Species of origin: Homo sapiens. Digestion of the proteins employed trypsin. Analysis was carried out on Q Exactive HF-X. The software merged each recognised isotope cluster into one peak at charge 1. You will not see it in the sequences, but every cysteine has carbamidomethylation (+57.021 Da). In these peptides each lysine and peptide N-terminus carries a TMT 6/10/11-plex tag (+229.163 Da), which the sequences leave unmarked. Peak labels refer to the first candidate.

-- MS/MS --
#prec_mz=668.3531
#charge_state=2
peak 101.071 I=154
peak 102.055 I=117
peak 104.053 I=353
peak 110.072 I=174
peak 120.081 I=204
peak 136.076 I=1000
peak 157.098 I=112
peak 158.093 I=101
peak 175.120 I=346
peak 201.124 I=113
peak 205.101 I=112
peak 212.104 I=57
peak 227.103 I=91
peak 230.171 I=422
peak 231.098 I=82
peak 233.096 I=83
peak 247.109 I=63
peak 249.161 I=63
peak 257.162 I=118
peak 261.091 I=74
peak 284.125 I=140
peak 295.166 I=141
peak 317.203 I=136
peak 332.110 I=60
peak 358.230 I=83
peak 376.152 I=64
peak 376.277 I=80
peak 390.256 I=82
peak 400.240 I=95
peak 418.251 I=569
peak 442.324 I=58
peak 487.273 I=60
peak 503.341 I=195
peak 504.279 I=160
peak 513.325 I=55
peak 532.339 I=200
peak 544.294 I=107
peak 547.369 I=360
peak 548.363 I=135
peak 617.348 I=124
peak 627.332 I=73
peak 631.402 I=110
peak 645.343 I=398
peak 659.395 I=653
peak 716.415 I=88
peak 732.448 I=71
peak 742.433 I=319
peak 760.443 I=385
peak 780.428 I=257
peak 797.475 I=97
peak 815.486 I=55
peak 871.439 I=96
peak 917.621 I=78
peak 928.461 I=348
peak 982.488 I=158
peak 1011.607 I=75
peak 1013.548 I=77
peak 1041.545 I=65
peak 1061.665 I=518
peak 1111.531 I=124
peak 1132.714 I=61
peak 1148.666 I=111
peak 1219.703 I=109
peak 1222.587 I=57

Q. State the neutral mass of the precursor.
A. Taking the proton mass 1.00728 off the m/z and then multiplying by 2 gives 1334.692 Da.

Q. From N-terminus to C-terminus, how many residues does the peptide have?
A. 10 residues in total.

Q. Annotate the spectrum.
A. y2 +YL (295.166), b1 +Q (358.230), b2 +E (487.273), b3 +G (544.294), b4 +T (645.343), b6 +PE (871.439), b7 +G (928.461), b8 +L (1041.545), b4-H2O (627.332), a4 (617.348), a8 (1013.548), internal-PEG (284.125), immonium Q (101.071), immonium E (102.055), immonium Y (136.076), cleaved tag (230.171)

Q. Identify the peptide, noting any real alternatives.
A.
* QEGTPEGLYL (confident, 99%)